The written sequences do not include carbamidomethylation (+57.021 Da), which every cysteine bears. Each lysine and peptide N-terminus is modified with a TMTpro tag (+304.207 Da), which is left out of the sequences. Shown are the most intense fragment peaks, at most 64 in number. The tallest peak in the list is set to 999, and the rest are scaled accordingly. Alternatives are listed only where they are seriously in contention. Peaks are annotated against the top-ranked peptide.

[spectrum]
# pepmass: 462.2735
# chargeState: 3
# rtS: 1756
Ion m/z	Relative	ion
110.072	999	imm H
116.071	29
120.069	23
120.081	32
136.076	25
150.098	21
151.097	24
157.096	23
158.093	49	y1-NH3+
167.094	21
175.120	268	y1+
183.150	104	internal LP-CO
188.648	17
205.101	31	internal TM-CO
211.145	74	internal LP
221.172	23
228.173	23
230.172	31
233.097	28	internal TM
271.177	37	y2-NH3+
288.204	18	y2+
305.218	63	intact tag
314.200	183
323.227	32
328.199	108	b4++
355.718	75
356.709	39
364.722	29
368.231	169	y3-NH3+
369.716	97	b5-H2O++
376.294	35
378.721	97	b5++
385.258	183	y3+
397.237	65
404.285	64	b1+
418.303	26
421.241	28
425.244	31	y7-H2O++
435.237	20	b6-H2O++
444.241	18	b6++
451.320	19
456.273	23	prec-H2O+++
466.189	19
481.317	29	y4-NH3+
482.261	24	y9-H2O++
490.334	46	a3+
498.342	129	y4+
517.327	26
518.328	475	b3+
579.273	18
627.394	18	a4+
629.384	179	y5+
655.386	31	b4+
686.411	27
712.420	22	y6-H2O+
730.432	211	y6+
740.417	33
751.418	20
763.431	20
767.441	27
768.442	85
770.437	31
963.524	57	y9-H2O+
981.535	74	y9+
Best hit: VGGHTMLPIR
Chance of being right: 0.99
Molecular formula: C55[13C]7H106N16[15N]2O15S
Calculated mass: 1383.7981 Da
Precursor error: +0.4 ppm
Share of listed intensity explained: 77%
Bonds covered: 8 of 9
Precursor neutral mass: 1383.799 Da
Residues whose order the peaks leave open: none

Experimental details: Sampled organism(s): Mus musculus. Recorded for this sample: material: medial prefrontal cortex. Digested with trypsin. Recorded on Orbitrap Fusion Lumos.